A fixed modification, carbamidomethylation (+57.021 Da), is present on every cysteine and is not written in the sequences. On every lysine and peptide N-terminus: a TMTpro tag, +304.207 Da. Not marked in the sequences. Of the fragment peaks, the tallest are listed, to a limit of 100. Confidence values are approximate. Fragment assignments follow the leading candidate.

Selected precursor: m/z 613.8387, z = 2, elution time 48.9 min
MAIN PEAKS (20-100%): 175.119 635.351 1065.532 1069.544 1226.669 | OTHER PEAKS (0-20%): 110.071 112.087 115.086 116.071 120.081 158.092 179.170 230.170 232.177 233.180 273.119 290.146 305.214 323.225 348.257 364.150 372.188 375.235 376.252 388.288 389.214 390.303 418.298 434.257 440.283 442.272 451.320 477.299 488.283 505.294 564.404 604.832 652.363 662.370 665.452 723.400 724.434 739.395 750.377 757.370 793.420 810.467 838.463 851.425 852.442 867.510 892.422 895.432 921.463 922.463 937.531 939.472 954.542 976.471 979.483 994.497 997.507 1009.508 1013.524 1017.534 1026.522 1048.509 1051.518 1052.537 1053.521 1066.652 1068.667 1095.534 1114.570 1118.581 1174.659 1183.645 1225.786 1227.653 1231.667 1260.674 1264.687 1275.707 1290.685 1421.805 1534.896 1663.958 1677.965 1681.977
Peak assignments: 175.119 (y1 +R) | 290.146 (y2 +D) | 389.214 (y3 +V) | 488.283 (y4 +V) | 635.351 (y5 +F) | 750.377 (y6 +D) | 851.425 (y7 +T) | 376.252 (b1 +A) | 477.299 (b2 +T) | 739.395 (b4 +DF) | 838.463 (b5 +V) | 937.531 (b6 +V) | 158.092 (y1-NH3) | 273.119 (y2-NH3) | 372.188 (y3-NH3) | 348.257 (a1) | 810.467 (a5) | 604.832 (precursor-H2O^2+) | 1226.669 (precursor) | 112.087 (R-NH3 immonium) | 120.081 (F immonium) | 305.214 (tag ion)
Best hit: ATDFVVDR 0.90
Modified residues: only the fixed ones | Elemental formula: C48[13C]7H88N12[15N]2O17 | Mass error: +0.1 ppm | Explained intensity: 32%

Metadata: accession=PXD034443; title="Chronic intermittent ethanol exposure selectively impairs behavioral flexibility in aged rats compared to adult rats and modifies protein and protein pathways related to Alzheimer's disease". organism=Rattus norvegicus. Experimental condition: material: hippocampus; time: aged (70 weeks old at start); tmt mix: ethanol gavage and water gavage rats; fraction: 19. The digestion used trypsin. The mass spectrometer used for acquisition was Q Exactive HF.